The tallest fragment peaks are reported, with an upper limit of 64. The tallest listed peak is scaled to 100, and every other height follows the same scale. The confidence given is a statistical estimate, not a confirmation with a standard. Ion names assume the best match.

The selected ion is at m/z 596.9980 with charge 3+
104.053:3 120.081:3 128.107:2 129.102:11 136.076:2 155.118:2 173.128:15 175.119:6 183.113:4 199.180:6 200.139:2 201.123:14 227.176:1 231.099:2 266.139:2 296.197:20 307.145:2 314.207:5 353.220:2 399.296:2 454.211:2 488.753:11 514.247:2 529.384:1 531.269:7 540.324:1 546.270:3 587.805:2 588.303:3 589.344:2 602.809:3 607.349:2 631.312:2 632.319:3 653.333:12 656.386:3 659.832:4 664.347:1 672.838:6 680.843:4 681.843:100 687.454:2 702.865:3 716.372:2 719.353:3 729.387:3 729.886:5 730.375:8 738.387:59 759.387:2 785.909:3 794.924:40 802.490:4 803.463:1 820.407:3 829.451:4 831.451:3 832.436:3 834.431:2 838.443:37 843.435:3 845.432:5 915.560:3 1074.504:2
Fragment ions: 175.12: y(1) +R, 531.27: y(5), 266.14: y(5)++, 632.32: y(6) +T, 719.35: y(7) +S, 488.75: y(9)++ +RT, 546.27: y(10)++ +D, 602.81: y(11)++ +L, 653.33: y(12)++ +T, 681.84: y(13)++ +G, 738.39: y(14)++ +L, 794.92: y(15)++ +L, 838.44: y(16)++ +S, 201.12: b(2) +LS, 314.21: b(3) +L, 514.25: y(5)-NH3, 1074.50: y(10)-NH3, 672.84: y(13)-H2O++, 729.39: y(14)-H2O++, 183.11: b(2)-H2O, 296.20: b(3)-H2O, 173.13: a(2), 199.18: int. LL-CO, 227.18: int. LL, 104.05: immonium M, 729.89: y(14)-H2O++ iso1
Shortlist:
- LSLLGTLDRTSTPMGAR - 90%
Mods: none; Elemental formula: C75H133N23O25S; Calculated monoisotopic mass: 1787.9564 Da; Error: +8.8 ppm; Cleavages seen: 12 of 16; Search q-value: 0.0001; Protein: DNA mismatch repair protein MutS (mutS, B2UMX9); Protein positions: 269-285; Taxon: Akkermansia muciniphila; Residues whose order the peaks leave open: R9-T10, P13-A16

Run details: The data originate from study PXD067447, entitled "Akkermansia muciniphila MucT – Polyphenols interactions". The sample comes from Akkermansia muciniphila ATCC BAA-835. Sample details: strain: MucT (ATCC BAA-835); material: cells; medium: basal medium; treatment: vehicle control; time: 12 h. The proteins underwent trypsin digestion. For these measurements the instrument was Orbitrap Exploris 480 and fragmentation was done by HCD.